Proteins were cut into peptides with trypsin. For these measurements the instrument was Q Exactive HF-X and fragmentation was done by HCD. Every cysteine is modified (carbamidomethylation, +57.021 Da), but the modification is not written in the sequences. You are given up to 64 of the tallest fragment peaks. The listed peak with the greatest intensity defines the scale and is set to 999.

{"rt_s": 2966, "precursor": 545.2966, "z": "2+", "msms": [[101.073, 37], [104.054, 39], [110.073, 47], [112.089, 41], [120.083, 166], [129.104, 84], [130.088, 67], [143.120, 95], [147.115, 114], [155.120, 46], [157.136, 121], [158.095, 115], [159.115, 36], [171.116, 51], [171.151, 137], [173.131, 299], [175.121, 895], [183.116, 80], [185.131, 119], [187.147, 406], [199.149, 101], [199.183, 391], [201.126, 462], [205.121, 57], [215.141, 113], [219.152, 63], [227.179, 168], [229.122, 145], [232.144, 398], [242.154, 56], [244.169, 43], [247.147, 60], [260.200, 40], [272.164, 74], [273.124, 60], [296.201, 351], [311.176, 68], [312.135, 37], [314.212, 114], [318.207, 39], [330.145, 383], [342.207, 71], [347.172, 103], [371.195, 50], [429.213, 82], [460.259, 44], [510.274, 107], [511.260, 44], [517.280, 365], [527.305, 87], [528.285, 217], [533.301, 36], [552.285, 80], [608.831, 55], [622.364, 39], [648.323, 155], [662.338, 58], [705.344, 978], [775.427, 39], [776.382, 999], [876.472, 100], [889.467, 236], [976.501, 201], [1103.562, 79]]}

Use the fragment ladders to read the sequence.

With a charge of 2+, the precursor at m/z 545.2966 amounts to 1088.579 Da as a neutral molecule.

y fragments, read from the C-terminus, starting with one water and one proton (19.018):
y1 175.121: +156.103 = R
y2 232.144: +57.023 = G
y3 347.172: +115.028 = D
y4 460.259: +113.087 = L/I
y5 517.280: +57.021 = G
y6 648.323: +131.043 = M
y7 705.344: +57.021 = G
y8 776.382: +71.038 = A
y9 889.467: +113.085 = L/I
y10 976.501: +87.034 = S
Subtract the last y ion from the whole peptide (MH+): 113.08 = L/I

b series from the N-terminal end, starting value H+ (1.007):
b2 201.126: +200.119 = a gap that could be L/I + S, or T + V
b3 314.212: +113.086 = L/I

Sequence matched: LSIAGMGLDGR (theoretical mass 1088.565 Da). The steps do not tell L from I, so the letters chosen there are not shown by the ladders.

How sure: high, 99%
Assignments: 104.054 imm M; 112.089 imm R-NH3; 143.120 internal GL-CO; 157.136 internal IA-CO; 158.095 y_1-NH3; 171.116 internal GL; 173.131 a_2; 175.121 y_1; 183.116 b_2-H2O; 185.131 internal IA; 201.126 b_2; 229.122 internal LD; 232.144 y_2; 242.154 internal IAG; 272.164 internal SIA; 296.201 b_3-H2O; 314.212 b_3; 330.145 y_3-NH3; 347.172 y_3; 460.259 y_4; 517.280 y_5; 648.323 y_6; 705.344 y_7; 776.382 y_8; 889.467 y_9; 976.501 y_10